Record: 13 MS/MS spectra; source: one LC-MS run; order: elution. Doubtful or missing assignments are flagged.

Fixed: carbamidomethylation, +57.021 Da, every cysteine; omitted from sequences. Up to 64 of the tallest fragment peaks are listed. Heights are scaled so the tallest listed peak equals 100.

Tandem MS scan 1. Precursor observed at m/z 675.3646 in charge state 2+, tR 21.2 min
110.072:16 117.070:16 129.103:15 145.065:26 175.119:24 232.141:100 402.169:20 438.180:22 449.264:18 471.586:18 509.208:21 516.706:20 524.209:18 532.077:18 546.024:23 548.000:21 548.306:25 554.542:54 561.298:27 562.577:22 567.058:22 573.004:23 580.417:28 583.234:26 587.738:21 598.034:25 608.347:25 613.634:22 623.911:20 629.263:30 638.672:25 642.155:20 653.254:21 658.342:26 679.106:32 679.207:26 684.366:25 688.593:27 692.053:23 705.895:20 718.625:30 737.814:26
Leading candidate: no reliable match

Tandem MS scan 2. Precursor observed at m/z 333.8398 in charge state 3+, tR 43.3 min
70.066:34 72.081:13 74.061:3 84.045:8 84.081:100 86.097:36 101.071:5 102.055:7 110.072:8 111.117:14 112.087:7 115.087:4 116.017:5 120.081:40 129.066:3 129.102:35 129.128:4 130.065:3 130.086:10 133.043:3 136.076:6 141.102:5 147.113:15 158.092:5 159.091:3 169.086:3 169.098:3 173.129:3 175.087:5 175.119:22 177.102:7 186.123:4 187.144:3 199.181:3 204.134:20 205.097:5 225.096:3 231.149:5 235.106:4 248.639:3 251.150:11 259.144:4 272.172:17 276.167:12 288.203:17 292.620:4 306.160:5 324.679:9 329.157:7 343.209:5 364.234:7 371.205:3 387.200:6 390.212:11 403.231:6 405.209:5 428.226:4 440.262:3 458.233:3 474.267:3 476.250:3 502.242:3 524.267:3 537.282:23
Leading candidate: LHLCAETR
Certainty: 90%
Molecular formula: C41H70N14O13S | Bonds covered: 6 of 7 | Protein match: Pleckstrin homology domain-containing family B member 1 (Plekhb1, Q9QYE9) | Protein's organism: Mus musculus | Order taken from the database: L1-H2
Identified fragments:
m/z 74.061: immonium T
m/z 84.045: immonium E-H2O
m/z 86.097: immonium L/I
m/z 102.055: immonium E
m/z 110.072: immonium H
m/z 112.087: immonium R-NH3
m/z 133.043: immonium C(cam)
m/z 158.092: y1-NH3
m/z 175.119: y1
m/z 251.150: b2
m/z 276.167: y2
m/z 364.234: b3
m/z 387.200: y3-H2O
m/z 405.209: y3
m/z 458.233: y4-H2O
m/z 476.250: y4
m/z 524.267: b4

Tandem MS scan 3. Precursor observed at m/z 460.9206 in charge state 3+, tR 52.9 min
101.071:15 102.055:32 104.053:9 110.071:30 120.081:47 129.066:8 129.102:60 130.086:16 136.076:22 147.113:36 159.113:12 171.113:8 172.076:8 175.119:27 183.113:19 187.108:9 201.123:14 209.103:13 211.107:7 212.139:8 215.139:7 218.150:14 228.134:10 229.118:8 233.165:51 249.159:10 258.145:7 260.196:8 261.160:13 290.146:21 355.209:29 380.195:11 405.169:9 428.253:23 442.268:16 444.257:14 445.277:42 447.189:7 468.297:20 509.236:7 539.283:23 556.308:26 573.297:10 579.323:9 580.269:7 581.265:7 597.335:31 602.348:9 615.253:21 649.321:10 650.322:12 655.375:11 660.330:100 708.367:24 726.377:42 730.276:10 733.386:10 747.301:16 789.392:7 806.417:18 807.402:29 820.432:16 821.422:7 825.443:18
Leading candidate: unknown

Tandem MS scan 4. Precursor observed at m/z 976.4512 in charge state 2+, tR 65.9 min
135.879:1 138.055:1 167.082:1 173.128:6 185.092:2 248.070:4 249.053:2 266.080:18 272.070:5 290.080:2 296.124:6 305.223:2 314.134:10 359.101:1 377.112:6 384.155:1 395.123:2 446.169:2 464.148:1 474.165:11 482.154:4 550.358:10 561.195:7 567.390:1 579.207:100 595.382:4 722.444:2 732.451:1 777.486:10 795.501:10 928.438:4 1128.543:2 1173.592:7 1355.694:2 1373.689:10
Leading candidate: unassigned

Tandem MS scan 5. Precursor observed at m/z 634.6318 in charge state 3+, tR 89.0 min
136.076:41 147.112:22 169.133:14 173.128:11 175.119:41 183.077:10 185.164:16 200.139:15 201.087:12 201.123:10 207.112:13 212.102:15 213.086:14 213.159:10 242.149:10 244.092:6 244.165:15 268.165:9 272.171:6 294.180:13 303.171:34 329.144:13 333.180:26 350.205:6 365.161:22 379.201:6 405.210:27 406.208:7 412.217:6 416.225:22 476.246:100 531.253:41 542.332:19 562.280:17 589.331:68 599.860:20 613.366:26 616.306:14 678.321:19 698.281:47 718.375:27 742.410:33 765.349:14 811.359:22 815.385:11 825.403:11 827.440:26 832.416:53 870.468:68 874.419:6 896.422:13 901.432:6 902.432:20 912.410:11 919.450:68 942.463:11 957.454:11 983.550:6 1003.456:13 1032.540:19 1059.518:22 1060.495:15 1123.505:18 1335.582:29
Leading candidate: none found

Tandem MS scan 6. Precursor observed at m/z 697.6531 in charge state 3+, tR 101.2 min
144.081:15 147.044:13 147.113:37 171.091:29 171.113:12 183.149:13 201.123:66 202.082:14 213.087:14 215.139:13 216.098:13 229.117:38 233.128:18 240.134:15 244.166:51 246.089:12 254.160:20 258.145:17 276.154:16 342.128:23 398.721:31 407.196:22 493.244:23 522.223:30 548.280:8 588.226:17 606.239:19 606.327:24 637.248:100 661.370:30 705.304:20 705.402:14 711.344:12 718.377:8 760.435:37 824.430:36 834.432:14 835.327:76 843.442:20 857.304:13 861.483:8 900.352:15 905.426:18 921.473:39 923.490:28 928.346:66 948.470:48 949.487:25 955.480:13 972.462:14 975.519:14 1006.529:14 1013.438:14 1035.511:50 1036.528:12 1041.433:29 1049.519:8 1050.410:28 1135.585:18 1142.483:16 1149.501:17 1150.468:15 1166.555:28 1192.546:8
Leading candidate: none found

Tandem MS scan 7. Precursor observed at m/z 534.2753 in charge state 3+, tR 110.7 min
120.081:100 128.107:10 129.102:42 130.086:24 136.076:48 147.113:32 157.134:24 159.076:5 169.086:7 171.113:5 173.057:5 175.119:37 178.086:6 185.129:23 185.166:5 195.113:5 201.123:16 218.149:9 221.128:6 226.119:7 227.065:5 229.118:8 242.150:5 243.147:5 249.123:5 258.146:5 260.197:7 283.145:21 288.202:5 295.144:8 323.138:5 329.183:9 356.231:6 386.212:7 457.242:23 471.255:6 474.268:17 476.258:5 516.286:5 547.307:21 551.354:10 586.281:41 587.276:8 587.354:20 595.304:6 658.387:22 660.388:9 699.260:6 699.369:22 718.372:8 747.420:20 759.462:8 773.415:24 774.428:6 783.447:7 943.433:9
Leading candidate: unknown

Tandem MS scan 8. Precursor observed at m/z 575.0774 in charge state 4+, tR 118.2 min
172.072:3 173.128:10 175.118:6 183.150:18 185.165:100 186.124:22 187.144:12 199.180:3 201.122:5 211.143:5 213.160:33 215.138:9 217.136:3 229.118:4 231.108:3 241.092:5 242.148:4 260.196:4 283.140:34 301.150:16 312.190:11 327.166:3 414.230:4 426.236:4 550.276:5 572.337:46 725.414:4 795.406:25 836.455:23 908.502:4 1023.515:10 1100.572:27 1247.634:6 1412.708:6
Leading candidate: no peptide assigned

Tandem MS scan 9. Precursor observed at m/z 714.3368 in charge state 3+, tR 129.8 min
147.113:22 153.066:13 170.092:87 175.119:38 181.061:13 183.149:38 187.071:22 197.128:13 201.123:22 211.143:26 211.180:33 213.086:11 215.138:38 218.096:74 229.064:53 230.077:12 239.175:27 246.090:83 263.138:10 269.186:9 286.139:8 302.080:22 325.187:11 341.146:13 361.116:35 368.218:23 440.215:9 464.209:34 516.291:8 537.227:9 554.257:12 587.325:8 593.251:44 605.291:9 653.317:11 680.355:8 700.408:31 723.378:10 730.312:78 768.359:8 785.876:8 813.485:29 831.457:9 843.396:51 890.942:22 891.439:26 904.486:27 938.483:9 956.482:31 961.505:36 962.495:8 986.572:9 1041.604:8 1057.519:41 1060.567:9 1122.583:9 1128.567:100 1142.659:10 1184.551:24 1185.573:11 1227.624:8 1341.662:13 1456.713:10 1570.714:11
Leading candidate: no peptide assigned

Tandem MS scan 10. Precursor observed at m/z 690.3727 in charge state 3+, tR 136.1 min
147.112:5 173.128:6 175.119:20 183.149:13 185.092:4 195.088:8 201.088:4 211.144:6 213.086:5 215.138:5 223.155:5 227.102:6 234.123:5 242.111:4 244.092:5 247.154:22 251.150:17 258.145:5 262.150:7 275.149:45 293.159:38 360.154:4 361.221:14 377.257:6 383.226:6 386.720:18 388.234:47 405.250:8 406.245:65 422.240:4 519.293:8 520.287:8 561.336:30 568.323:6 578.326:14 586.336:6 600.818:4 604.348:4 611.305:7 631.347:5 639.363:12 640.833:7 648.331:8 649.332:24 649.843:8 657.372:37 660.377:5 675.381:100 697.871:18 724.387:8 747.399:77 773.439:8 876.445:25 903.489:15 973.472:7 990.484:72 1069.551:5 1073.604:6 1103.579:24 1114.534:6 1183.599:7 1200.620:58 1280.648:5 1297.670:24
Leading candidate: no peptide assigned

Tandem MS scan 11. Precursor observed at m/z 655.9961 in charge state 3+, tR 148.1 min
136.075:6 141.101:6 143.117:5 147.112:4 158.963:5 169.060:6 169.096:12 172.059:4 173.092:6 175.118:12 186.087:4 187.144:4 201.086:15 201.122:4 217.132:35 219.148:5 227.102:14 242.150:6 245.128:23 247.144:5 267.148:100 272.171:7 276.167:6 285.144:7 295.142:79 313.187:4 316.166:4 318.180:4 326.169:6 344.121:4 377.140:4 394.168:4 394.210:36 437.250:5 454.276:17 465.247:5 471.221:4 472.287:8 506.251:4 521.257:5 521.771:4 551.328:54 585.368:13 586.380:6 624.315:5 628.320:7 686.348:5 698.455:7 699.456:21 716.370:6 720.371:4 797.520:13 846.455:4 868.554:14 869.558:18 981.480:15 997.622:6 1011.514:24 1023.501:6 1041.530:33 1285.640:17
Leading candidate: not identified

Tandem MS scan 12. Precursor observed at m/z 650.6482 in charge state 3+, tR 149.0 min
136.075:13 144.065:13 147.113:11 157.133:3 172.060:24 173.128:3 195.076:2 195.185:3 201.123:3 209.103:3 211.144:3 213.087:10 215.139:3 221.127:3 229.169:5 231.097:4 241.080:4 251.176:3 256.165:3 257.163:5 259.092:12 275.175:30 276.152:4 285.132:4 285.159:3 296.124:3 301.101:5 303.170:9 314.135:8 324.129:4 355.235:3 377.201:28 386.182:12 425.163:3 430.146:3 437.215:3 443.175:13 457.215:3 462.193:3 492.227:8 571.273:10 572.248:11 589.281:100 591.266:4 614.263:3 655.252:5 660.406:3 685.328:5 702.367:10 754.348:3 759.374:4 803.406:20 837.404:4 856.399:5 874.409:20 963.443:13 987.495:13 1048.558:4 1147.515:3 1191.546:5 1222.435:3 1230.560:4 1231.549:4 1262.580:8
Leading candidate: unknown

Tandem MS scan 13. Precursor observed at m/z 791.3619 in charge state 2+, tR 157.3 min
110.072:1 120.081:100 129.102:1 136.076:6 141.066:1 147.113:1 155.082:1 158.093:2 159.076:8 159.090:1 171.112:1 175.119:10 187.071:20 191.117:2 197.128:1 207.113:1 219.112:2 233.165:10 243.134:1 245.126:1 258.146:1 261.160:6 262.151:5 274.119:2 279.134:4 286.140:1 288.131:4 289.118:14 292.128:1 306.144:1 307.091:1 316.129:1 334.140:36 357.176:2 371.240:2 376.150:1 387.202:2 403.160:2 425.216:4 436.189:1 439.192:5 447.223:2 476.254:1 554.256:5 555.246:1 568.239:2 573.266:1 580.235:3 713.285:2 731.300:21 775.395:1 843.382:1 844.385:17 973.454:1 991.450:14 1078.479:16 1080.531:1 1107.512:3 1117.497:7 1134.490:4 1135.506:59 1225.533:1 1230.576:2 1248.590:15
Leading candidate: none found

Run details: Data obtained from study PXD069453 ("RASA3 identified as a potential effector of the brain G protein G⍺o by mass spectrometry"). The sample analysed here came from Mus musculus. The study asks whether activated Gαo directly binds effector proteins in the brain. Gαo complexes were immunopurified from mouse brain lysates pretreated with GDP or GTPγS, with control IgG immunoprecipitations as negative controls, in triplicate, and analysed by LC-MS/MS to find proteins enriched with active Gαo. Sample conditions: material: whole brain lysate immunoprecipitate; treatment: anti-Gαo IP, GTPγS; dose: 100 µM nucleotide; extract: gel plug in-gel tryptic digest. Protein digestion was performed with trypsin. Spectra were acquired on Q Exactive Plus.